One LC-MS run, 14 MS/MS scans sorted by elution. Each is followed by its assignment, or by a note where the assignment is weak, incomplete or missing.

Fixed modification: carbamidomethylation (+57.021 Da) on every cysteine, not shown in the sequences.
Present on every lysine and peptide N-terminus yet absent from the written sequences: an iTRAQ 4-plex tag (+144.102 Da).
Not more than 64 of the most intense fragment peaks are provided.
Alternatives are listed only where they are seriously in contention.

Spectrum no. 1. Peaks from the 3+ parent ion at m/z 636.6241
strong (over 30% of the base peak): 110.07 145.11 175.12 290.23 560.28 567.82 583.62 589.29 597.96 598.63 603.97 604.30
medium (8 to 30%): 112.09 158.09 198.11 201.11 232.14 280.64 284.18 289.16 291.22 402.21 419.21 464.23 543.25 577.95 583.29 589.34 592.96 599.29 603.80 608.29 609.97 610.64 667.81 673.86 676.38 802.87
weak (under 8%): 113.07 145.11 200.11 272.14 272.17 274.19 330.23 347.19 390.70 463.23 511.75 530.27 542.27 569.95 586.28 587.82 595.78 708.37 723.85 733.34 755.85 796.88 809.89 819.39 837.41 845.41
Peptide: RMFGGSGTS[Phospho]SRPSSNR
How sure: tentative
Other possibilities: RMFGGSGTSS[Phospho]RPSSNR (doubtful); RMFGGSGT[Phospho]SSRPSSNR (doubtful)
The doubt is over which residue is modified.
Assignments, assuming the first:
175.12 → y1+
289.16 → y2+
463.23 → y4+
560.28 → y5+
280.64 → y5++
402.21 → y7++
347.19 → b5++
390.70 → b6++
837.41 → b7+
419.21 → b7++
158.09 → y1-NH3+
272.14 → y2-NH3+
542.27 → y5-H2O+
543.25 → y5-NH3+
603.97 → parent-H3PO4+++
112.09 → immonium R-NH3
145.11 → intact tag
604.30 → parent-H3PO4+++ M+1

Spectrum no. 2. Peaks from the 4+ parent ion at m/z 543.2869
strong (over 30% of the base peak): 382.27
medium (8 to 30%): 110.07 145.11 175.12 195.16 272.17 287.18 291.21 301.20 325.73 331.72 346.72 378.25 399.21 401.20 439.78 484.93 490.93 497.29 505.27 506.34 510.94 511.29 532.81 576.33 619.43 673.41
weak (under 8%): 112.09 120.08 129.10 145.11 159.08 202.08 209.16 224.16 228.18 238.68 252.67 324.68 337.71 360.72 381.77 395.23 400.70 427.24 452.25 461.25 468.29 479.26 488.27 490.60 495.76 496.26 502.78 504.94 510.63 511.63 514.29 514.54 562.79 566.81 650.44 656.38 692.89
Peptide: KSS[Phospho]FSNSADDIKSK
How sure: fairly confident
Other possibilities: KS[Phospho]SFSNSADDIKSK (doubtful)
The doubt is over which residue is modified.
Cleavages seen: 10 of 13 | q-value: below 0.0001
Assignments, assuming the first:
291.21 → y1+
378.25 → y2+
650.44 → y3+
325.73 → y3++
382.27 → y4++
439.78 → y5++
497.29 → y6++
532.81 → y7++
576.33 → y8++
209.16 → b1++
252.67 → b2++
287.18 → b3-H3PO4++
360.72 → b4-H3PO4++
400.70 → b4-H2O++
461.25 → b6-H3PO4++
120.08 → immonium F
145.11 → intact tag

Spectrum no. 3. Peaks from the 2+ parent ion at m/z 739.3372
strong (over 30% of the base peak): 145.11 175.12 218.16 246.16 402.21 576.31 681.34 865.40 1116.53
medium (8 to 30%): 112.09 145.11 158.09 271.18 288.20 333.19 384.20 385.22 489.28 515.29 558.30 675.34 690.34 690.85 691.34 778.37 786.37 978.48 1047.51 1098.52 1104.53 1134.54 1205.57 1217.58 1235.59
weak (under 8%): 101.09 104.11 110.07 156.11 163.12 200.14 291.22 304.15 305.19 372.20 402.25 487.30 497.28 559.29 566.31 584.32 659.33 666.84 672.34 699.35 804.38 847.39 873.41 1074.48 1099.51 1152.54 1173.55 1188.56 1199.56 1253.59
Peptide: TSS[Phospho]LSSDSSNLR
How sure: confident
Other possibilities: none
Cleavages seen: 11 of 11 | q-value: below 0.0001
Assignments:
175.12 → y1+
288.20 → y2+
402.25 → y3+
489.28 → y4+
576.31 → y5+
691.34 → y6+
778.37 → y7+
865.40 → y8+
978.48 → y9+
246.16 → b1+
333.19 → b2+
158.09 → y1-NH3+
271.18 → y2-NH3+
385.22 → y3-NH3+
558.30 → y5-H2O+
559.29 → y5-NH3+
847.39 → y8-H2O+
1047.51 → y10-H3PO4+
1134.54 → y11-H3PO4+
402.21 → b3-H3PO4+
515.29 → b4-H3PO4+
804.38 → b7-H3PO4+
1205.57 → b11-H3PO4+
218.16 → a1+
305.19 → a2+
690.34 → parent-H3PO4++
112.09 → immonium R-NH3
145.11 → intact tag
690.85 → parent-H3PO4++ M+1

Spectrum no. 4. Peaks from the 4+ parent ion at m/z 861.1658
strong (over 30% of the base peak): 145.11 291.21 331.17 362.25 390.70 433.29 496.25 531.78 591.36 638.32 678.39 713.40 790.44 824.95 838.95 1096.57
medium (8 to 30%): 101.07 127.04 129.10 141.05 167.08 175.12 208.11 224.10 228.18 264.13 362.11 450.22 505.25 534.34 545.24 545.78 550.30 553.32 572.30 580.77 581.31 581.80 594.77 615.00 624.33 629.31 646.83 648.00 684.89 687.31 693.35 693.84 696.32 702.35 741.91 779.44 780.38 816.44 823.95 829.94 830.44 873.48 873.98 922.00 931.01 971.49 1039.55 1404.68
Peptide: ADHRSS[Phospho]PNVANQPPS[Phospho]PGGKGPYTSGTAAK
How sure: leaning
Other possibilities: ADHRS[Phospho]SPNVANQPPS[Phospho]PGGKGPYTSGTAAK (doubtful)
The doubt is over which residue is modified.
Assignments, assuming the first:
291.21 → y1+
362.25 → y2+
433.29 → y3+
534.34 → y4+
591.36 → y5+
678.39 → y6+
779.44 → y7+
1039.55 → y9+
1096.57 → y10+
684.89 → y11++
713.40 → y12++
741.91 → y13++
790.44 → y14++
331.17 → b2+
624.33 → b4+
545.24 → b8++
594.77 → b9++
687.31 → b11++
824.95 → y15-H3PO4++
873.48 → y16-H3PO4++
922.00 → y17-H3PO4++
450.22 → b3-H2O+
780.38 → b6-H3PO4+
390.70 → b6-H3PO4++
496.25 → b8-H3PO4++
545.78 → b9-H3PO4++
638.32 → b11-H3PO4++
702.35 → b12-H3PO4++
362.11 → internal PPS[Phospho]
101.07 → immonium Q
145.11 → intact tag
873.98 → y16-H3PO4++ M+1

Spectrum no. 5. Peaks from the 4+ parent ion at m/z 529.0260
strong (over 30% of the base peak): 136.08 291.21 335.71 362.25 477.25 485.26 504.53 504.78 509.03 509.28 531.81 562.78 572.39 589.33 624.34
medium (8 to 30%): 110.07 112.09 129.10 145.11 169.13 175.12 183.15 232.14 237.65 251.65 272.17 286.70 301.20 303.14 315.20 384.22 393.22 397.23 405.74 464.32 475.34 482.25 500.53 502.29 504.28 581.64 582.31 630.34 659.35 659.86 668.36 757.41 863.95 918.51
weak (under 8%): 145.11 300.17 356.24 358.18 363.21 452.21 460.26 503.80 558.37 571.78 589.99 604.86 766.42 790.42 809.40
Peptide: SNRPVS[Phospho]ADGNYRPLAK
How sure: confident
Other possibilities: none
Cleavages seen: 9 of 15
Assignments:
291.21 → y1+
362.25 → y2+
475.34 → y3+
572.39 → y4+
286.70 → y4++
531.81 → y8++
589.33 → y9++
393.22 → y9+++
232.14 → b1+
502.29 → b3+
251.65 → b3++
300.17 → b4++
356.24 → y5-NH3++
659.35 → y11-H3PO4++
757.41 → y13-H3PO4++
485.26 → b3-NH3+
582.31 → b4-NH3+
384.22 → b6-H3PO4++
477.25 → b8-H3PO4++
562.78 → b10-H3PO4++
504.53 → parent-H3PO4++++
112.09 → immonium R-NH3
136.08 → immonium Y
145.11 → intact tag
504.78 → parent-H3PO4++++ M+1
659.86 → y11-H3PO4++ M+1

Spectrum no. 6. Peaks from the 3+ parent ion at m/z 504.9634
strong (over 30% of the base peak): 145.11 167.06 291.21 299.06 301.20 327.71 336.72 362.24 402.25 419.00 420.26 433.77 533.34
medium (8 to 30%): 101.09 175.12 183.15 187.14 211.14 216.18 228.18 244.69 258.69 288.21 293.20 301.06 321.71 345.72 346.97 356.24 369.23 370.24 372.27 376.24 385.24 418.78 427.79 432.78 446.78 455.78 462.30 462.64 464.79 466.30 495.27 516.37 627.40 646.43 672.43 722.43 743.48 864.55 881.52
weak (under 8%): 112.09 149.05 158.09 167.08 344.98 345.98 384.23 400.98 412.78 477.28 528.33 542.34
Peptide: VKS[Phospho]SPLIEK
How sure: tentative
Other possibilities: VKSS[Phospho]PLIEK (tentative)
The doubt is over which residue is modified.
Assignments, assuming the first:
291.21 → y1+
420.26 → y2+
533.34 → y3+
646.43 → y4+
743.48 → y5+
516.37 → b2+
258.69 → b2++
402.25 → y2-H2O+
293.20 → b3-H3PO4++
672.43 → b4-H3PO4+
336.72 → b4-H3PO4++
385.24 → b5-H3PO4++
216.18 → a1+
145.11 → intact tag

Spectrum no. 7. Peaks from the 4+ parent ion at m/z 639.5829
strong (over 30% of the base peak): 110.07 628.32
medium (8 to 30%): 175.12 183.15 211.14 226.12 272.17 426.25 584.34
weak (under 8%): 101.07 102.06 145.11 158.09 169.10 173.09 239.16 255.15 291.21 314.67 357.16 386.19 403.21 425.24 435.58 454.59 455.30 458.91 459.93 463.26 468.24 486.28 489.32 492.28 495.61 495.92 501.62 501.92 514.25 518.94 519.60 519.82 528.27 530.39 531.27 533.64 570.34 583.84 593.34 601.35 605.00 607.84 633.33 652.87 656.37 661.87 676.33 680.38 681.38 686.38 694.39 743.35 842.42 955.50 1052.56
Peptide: LKPRGS[Phospho]EEHTPLVDPQMPR
How sure: confident
Other possibilities: none
Cleavages seen: 12 of 18
Assignments:
175.12 → y1+
272.17 → y2+
403.21 → y3+
531.27 → y4+
628.32 → y5+
314.67 → y5++
743.35 → y6+
842.42 → y7+
955.50 → y8+
1052.56 → y9+
530.39 → b2+
633.33 → b8++
468.24 → b9+++
501.92 → b10+++
158.09 → y1-NH3+
255.15 → y2-NH3+
386.19 → y3-NH3+
514.25 → y4-NH3+
455.30 → b6-H3PO4++
519.82 → b7-H3PO4++
584.34 → b8-H3PO4++
652.87 → b9-H3PO4++
183.15 → internal PL-CO
211.14 → internal PL
226.12 → internal PQ
357.16 → internal PQM
425.24 → internal PLVD
101.07 → immonium Q
102.06 → immonium E
110.07 → immonium H
145.11 → intact tag

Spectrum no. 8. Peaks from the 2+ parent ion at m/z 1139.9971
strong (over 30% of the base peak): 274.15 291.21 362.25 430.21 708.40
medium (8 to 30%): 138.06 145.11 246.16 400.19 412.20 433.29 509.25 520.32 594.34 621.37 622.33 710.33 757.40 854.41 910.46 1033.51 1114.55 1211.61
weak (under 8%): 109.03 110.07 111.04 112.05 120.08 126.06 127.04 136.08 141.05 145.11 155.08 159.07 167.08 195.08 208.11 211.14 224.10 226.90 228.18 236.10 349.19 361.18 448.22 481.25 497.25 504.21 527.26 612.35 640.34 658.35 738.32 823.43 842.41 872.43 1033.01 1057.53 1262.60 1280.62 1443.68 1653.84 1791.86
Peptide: ESS[Phospho]PLYS[Phospho]PGFSDSTSAAK
How sure: fairly confident
Other possibilities: ESSPLY[Phospho]S[Phospho]PGFSDSTSAAK (doubtful)
The doubt is over which residue is modified.
Cleavages seen: 14 of 17
Assignments, assuming the first:
291.21 → y1+
362.25 → y2+
433.29 → y3+
520.32 → y4+
621.37 → y5+
708.40 → y6+
823.43 → y7+
910.46 → y8+
1057.53 → y9+
1114.55 → y10+
1211.61 → y11+
274.15 → b1+
361.18 → b2+
738.32 → b5+
1280.62 → y12-H3PO4+
1443.68 → y13-H3PO4+
1653.84 → y15-H3PO4+
430.21 → b3-H3PO4+
527.26 → b4-H3PO4+
640.34 → b5-H3PO4+
246.16 → a1+
710.33 → a5+
155.08 → internal PG
211.14 → internal PL
504.21 → internal PGFSD
120.08 → immonium F
136.08 → immonium Y
145.11 → intact tag

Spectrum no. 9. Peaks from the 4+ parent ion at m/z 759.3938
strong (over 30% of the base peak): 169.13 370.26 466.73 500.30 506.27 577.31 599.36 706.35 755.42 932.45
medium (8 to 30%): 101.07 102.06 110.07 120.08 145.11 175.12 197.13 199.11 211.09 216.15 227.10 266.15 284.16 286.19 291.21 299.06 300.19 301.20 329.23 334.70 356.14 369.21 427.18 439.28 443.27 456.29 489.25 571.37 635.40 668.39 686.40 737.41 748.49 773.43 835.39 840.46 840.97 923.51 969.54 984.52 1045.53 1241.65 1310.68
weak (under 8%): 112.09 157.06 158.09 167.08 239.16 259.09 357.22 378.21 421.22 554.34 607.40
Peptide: ALNGVSSPVSSNPKS[Phospho]PVLPEEAPFSR
How sure: fairly confident
Other possibilities: none
Cleavages seen: 16 of 25
Assignments:
175.12 → y1+
506.27 → y4+
577.31 → y5+
706.35 → y6+
835.39 → y7+
932.45 → y8+
466.73 → y8++
1045.53 → y9+
1241.65 → y11+
216.15 → b1+
329.23 → b2+
443.27 → b3+
500.30 → b4+
599.36 → b5+
686.40 → b6+
773.43 → b7+
969.54 → b9+
158.09 → y1-NH3+
489.25 → y4-NH3+
1310.68 → y12-H3PO4+
840.46 → y14-H3PO4++
984.52 → y17-H3PO4++
668.39 → b6-H2O+
755.42 → b7-H2O+
571.37 → a5+
169.13 → internal PV-CO
197.13 → internal PV
199.11 → internal PE-CO
227.10 → internal PE
259.09 → internal EE
266.15 → internal SPV-H2O
284.16 → internal SPV
356.14 → internal PEE
370.26 → internal PK
427.18 → internal PEEA
102.06 → immonium E
112.09 → immonium R-NH3
120.08 → immonium F
145.11 → intact tag
840.97 → y14-H3PO4++ M+1

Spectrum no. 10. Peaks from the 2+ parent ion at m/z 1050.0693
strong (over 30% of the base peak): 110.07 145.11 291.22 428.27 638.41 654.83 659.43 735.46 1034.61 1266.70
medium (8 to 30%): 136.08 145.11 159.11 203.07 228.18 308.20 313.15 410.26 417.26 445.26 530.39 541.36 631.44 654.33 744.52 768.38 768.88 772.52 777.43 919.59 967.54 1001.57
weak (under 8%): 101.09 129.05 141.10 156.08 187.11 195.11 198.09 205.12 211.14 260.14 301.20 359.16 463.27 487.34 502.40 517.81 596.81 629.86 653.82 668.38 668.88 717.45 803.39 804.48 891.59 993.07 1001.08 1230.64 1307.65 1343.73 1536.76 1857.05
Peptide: LKELFDYS[Phospho]PPLHK
How sure: confident
Other possibilities: none
Cleavages seen: 10 of 12
Assignments:
291.22 → y1+
428.27 → y2+
541.36 → y3+
638.41 → y4+
735.46 → y5+
530.39 → b2+
659.43 → b3+
772.52 → b4+
919.59 → b5+
1034.61 → b6+
517.81 → b6++
410.26 → y2-H2O+
804.48 → y6-H3PO4+
967.54 → y7-H3PO4+
1266.70 → b8-H3PO4+
502.40 → a2+
631.44 → a3+
744.52 → a4+
891.59 → a5+
1001.08 → parent-H3PO4++
195.11 → internal PP
211.14 → internal PL
308.20 → internal PPL
445.26 → internal PPLH
110.07 → immonium H
136.08 → immonium Y
145.11 → intact tag

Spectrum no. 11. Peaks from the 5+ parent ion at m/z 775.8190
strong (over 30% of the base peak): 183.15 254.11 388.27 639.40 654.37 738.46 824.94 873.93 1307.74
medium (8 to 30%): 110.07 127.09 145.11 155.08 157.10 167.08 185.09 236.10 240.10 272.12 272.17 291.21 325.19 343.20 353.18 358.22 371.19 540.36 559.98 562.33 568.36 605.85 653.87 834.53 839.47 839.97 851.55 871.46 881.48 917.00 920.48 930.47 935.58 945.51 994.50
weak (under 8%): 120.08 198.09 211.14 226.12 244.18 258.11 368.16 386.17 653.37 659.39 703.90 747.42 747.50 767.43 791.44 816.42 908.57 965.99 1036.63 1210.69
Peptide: VGGPLAVLGPSRS[Phospho]SEDLAGPLPSSVPSSTTSSKPK
How sure: tentative
Other possibilities: VGGPLAVLGPS[Phospho]RSSEDLAGPLPSSVPSSTTSSKPK (tentative); VGGPLAVLGPSRSS[Phospho]EDLAGPLPSSVPSSTTSSKPK (doubtful)
The doubt is over which residue is modified.
Assignments, assuming the first:
291.21 → y1+
388.27 → y2+
747.50 → y4+
834.53 → y5+
935.58 → y6+
1036.63 → y7+
562.33 → y8++
1210.69 → y9+
605.85 → y9++
1307.74 → y10+
654.37 → y10++
703.90 → y11++
747.42 → y12++
839.47 → y14++
559.98 → y14+++
244.18 → b1+
358.22 → b3+
568.36 → b5+
639.40 → b6+
738.46 → b7+
851.55 → b8+
908.57 → b9+
816.42 → b15++
873.93 → b16++
930.47 → b17++
965.99 → b18++
994.50 → b19++
659.39 → b13-H3PO4++
767.43 → b15-H3PO4++
824.94 → b16-H3PO4++
881.48 → b17-H3PO4++
917.00 → b18-H3PO4++
945.51 → b19-H3PO4++
540.36 → a5+
127.09 → internal GP-CO
155.08 → internal GP
157.10 → internal PS-CO
167.08 → internal PS-H2O
183.15 → internal PL-CO
185.09 → internal PS
211.14 → internal PL
226.12 → internal AGP
254.11 → internal PSS-H2O
272.12 → internal PSS
325.19 → internal GGPL
371.19 → internal PSSV
145.11 → intact tag
839.97 → y14++ M+1

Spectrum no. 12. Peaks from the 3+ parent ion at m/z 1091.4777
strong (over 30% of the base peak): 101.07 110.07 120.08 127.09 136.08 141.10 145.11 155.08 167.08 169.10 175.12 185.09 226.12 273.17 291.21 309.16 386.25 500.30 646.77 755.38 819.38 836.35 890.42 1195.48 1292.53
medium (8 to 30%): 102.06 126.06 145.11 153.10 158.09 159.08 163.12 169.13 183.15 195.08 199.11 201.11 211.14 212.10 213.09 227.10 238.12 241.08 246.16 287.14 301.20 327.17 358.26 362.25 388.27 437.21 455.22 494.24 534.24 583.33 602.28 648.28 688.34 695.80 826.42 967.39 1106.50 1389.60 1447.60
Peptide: GAINM[Oxidation]GDAFS[Phospho]PAPAGTQGPPPMMGMNMNNR
How sure: fairly confident
Other possibilities: none
Cleavages seen: 13 of 29 | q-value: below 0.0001
Assignments:
175.12 → y1+
534.24 → y4+
648.28 → y5+
836.35 → y7+
967.39 → y8+
1195.48 → y10+
1292.53 → y11+
646.77 → y11++
1389.60 → y12+
273.17 → b2+
386.25 → b3+
500.30 → b4+
819.38 → b7+
890.42 → b8+
158.09 → y1-NH3+
583.33 → b5-CH4SO+
755.38 → b7-CH4SO+
826.42 → b8-CH4SO+
1106.50 → b10-H3PO4+
358.26 → a3+
226.12 → internal PAG
287.14 → internal GTQ
327.17 → internal PAGT
455.22 → internal PAGTQ
101.07 → immonium Q
120.08 → immonium F
145.11 → intact tag

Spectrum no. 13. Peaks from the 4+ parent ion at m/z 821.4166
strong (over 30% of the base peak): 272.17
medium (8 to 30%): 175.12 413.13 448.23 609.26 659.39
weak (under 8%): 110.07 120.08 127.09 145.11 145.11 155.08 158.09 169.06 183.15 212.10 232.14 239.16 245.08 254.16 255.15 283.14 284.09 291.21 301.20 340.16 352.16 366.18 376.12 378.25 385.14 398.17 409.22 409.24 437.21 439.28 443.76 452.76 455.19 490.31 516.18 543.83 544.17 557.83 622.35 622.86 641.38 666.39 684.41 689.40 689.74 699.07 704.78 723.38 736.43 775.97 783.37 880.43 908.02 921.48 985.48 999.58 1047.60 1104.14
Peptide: SFS[Phospho]PKSPLELGEKLS[Phospho]PLPGGPGAGDPR
How sure: fairly confident
Other possibilities: none
Cleavages seen: 5 of 26
Assignments:
175.12 → y1+
272.17 → y2+
783.37 → y9+
880.43 → y10+
232.14 → b1+
158.09 → y1-NH3+
254.16 → y2-H2O+
255.15 → y2-NH3+
448.23 → b3-H3PO4+
409.24 → b5-H3PO4++
452.76 → b6-H3PO4++
557.83 → b8-H3PO4++
622.35 → b9-H3PO4++
908.02 → b13-H3PO4++
127.09 → internal PG-CO
155.08 → internal PG
212.10 → internal PGG
283.14 → internal GPGA
366.18 → internal PGGPG
398.17 → internal PGAGD
437.21 → internal PGGPGA
120.08 → immonium F
145.11 → intact tag
622.86 → b9-H3PO4++ M+1

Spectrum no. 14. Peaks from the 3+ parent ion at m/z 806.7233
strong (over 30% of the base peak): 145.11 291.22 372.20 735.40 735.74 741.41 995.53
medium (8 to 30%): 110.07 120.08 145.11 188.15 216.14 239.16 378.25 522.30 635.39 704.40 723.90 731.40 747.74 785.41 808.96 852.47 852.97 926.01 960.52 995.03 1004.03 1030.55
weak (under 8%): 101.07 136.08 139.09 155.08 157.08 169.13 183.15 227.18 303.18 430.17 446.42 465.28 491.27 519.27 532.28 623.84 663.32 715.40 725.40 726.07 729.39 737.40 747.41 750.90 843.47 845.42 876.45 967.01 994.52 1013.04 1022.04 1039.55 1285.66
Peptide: ASS[Phospho]FSGISILTRGDS[Phospho]IGSSK
How sure: fairly confident
Other possibilities: none
Cleavages seen: 7 of 19
Assignments:
291.22 → y1+
378.25 → y2+
465.28 → y3+
522.30 → y4+
635.39 → y5+
216.14 → b1+
303.18 → b2+
704.40 → y6-H3PO4+
876.45 → y8-H3PO4+
623.84 → y11-H3PO4++
723.90 → y13-H3PO4++
808.96 → y15-H3PO4++
852.47 → y16-H3PO4++
926.01 → y17-H3PO4++
372.20 → b3-H3PO4+
519.27 → b4-H3PO4+
663.32 → b6-H3PO4+
188.15 → a1+
120.08 → immonium F
145.11 → intact tag
852.97 → y16-H3PO4++ M+1

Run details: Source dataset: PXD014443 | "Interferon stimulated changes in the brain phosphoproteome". The material is from Mus musculus. The study asks how type I interferon (IFN-α) changes protein phosphorylation in the brain. Primary mouse microglia and astrocytes were treated with IFN-α for 0, 5, 15 and 30 min, and cerebella of transgenic GIFN39 mice with brain-targeted IFN-α production were compared with wild-type mice. Conditions were multiplexed with isobaric labels, and peptides were split into phospho-enriched and non-phosphorylated populations with HILIC fractionation. Recorded for this sample: material: primary astrocytes; extract: singly phosphorylated peptides; fraction: 2. Cleavage enzyme: trypsin. Data were collected on Q Exactive.